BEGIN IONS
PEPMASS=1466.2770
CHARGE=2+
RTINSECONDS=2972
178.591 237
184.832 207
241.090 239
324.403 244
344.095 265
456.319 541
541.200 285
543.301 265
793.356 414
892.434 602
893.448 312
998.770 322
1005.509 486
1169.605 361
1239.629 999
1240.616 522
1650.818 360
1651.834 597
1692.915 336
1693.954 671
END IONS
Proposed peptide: (pyro)-QPGGYVAHVLYAPAATAPFTYAFVPVIK (uncertain, 60%)
Measured neutral mass: 2930.539 Da
Annotation: 456.319 (y4) | 793.356 (b8) | 892.434 (b9) | 1005.509 (b10) | 1239.629 (b12) | 1650.818 (b17) | 1651.834 (b17 M+1) | 1692.915 (y16)

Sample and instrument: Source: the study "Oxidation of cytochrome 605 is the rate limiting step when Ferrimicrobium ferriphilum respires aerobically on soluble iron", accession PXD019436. Sample origin: Ferrimicrobium acidiphilum DSM 19497. Conditions of this sample: strain: DSM 19497; material: cells. Protease used: trypsin. Fragmentation: HCD; instrument: Orbitrap Fusion.